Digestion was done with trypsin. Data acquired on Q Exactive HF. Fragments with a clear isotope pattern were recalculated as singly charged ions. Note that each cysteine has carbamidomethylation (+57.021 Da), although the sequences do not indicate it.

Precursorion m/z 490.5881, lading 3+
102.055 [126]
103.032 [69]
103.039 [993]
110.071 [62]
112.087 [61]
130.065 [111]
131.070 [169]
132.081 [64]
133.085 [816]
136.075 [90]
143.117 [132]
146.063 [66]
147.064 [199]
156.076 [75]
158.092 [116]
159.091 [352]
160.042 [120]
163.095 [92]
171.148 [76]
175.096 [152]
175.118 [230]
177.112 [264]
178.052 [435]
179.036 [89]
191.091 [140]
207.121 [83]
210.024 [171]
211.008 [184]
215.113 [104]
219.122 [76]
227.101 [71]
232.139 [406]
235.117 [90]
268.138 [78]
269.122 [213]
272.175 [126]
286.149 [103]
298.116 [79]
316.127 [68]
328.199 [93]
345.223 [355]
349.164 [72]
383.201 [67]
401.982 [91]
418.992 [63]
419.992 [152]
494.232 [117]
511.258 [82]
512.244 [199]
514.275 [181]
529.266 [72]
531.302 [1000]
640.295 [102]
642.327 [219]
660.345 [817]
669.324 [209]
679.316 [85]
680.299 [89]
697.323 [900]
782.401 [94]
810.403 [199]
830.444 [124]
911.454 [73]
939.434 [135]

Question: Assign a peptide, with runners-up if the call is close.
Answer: Q[Deamidated]RPEQGLEWIGR (99%)

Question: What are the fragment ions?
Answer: 102.055 a1; 112.087 imm(R-NH3); 158.092 y1-NH3; 159.091 imm(W); 175.118 y1; 215.113 y2-NH3; 227.101 int PE; 232.139 y2; 268.138 b2-H2O; 269.122 b2-NH3; 286.149 b2; 298.116 int EW-H2O; 316.127 int EW; 328.199 y3-NH3; 345.223 y3; 349.164 b6²⁺; 383.201 b3; 494.232 b4-H2O; 511.258 int RPEQ; 512.244 b4; 514.275 y4-NH3; 531.302 y4; 640.295 b5; 642.327 y5-H2O; 660.345 y5; 669.324 a6; 679.316 b6-H2O; 680.299 b6-NH3; 697.323 b6; 810.403 b7; 830.444 y7

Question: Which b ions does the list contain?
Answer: b2, b3, b4, b5, b6 and b7.

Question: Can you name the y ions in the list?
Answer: y1, y2, y3, y4, y5 and y7.

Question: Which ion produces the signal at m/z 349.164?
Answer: m/z 349.164 is identified as b6²⁺, representing the first 6 residues (QRPEQG), charge 2+.

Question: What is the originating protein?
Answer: VDJ complex (A0NA69), residues 58 to 69 (not unique: other genes encoding it, 39).